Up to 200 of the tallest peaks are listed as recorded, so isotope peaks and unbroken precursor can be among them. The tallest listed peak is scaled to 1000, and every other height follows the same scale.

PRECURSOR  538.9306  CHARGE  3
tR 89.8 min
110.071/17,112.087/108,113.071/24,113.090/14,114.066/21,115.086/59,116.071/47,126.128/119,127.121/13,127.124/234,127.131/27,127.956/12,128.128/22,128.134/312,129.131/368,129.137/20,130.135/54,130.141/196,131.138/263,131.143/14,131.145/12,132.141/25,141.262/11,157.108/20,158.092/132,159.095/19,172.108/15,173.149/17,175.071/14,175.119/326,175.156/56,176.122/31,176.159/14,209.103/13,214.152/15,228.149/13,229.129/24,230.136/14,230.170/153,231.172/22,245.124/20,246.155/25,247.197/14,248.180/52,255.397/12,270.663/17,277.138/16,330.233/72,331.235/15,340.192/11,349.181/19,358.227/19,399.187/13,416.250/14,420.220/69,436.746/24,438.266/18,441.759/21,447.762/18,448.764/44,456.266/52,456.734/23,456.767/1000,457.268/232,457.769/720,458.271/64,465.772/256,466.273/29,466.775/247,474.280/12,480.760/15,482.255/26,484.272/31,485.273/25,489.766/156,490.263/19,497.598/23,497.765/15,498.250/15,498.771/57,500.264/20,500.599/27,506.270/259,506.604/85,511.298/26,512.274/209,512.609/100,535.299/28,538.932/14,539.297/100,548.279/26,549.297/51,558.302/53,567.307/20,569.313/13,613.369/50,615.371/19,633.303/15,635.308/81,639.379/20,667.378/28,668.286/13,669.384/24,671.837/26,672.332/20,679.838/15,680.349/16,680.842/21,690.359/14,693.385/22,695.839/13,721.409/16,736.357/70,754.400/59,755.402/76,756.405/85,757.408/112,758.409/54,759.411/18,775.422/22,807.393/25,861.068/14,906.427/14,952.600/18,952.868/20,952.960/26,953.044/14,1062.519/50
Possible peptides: {"[TMT6plex]-S[Phospho]RPGTATSQASSR": 0.99}
Mods: a TMT 6/10/11-plex tag on the N-terminus and phosphorylation on S1
Elemental formula: C58[13C]4H109N21[15N]O26P
Calculated mass: 1613.7726 Da
Error: -1.6 ppm
Intensity explained: 39%
Bond coverage: 8 of 12
Organism: Chlamydomonas reinhardtii
Measured neutral mass: 1613.770 Da
Residues whose order the peaks leave open: S1-R2, P3-T5
Labelled peaks: 112.087: Imm-R-NH3; 113.090: Imm-R-NH3 isotope; 126.128: reporter; 127.121: reporter; 127.124: reporter; 127.131: reporter; 128.128: reporter; 128.134: reporter; 129.131: reporter; 129.137: reporter; 130.135: reporter; 130.141: reporter; 131.138: reporter; 131.143: reporter; 131.145: reporter; 132.141: reporter isotope; 157.108: y1-H2O; 158.092: y1-NH3; 159.095: y1-NH3 isotope; 175.119: y1; 176.122: y1 isotope; 228.149: b2-H3PO4^2+; 230.170: intact tag; 231.172: intact tag isotope; 245.124: y2-NH3; 277.138: b2^2+; 349.181: y3; 420.220: y4; 506.270: prec-H3PO4^3+; 506.604: prec-H3PO4^3+ isotope; 538.932: prec^3+; 548.279: y5; 549.297: b9-H3PO4^2+; 635.308: y6; 736.357: y7; 807.393: y8; 1062.519: y11

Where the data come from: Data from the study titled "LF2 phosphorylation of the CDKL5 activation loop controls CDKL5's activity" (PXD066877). Derived from Chlamydomonas reinhardtii. Conditions of this sample: method: TMT 6-plex, Q Exactive Plus. Cleavage enzyme: trypsin. Dissociation method: HCD.